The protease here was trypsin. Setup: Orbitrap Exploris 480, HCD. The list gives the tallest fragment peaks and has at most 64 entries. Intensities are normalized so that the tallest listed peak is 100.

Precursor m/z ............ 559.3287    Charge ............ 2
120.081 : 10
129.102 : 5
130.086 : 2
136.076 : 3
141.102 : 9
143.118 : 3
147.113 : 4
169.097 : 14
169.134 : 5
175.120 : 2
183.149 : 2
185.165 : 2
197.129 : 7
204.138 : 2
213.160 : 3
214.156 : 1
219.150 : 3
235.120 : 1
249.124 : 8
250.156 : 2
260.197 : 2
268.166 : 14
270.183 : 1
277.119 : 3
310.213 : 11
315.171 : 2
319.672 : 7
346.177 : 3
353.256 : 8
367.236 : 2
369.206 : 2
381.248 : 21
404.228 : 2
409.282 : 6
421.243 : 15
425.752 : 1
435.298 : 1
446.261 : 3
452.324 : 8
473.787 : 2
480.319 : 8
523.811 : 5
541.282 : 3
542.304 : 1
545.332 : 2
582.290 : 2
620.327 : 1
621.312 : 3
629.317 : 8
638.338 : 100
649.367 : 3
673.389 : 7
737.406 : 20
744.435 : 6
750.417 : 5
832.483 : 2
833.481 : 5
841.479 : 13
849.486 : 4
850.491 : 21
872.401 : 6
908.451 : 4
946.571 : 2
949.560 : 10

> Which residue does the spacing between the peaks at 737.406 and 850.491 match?
The peaks are 113.085 apart, matching leucine or isoleucine (L/I) with residue mass 113.084.

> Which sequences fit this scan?
APVLVPHTAGR (very strong, 99%)

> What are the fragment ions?
141.102  a2
169.097  b2
169.134  int. PV-CO
175.120  y1
185.165  int. VL-CO
197.129  int. PV
213.160  int. VL
235.120  int. PH
250.156  b3-H2O
268.166  b3
310.213  int. PVL
319.672  y6 2+
353.256  a4
369.206  y7 2+
381.248  b4
404.228  y4
409.282  int. PVLV
425.752  y8 2+
452.324  a5
480.319  b5
523.811  y10 2+
541.282  y5
620.327  y6-H2O
621.312  y6-NH3
638.338  y6
737.406  y7
832.483  y8-H2O
850.491  y8
949.560  y9

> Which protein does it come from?
Small ribosomal subunit protein uS7 (rps7, Q6LXI3, Methanococcus maripaludis), residues 28 to 38.

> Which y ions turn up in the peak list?
y1, y4, y5, y6, y7, y8, y9 and y10.

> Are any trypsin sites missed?
Zero missed sites.

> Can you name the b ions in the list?
b2, b3, b4 and b5.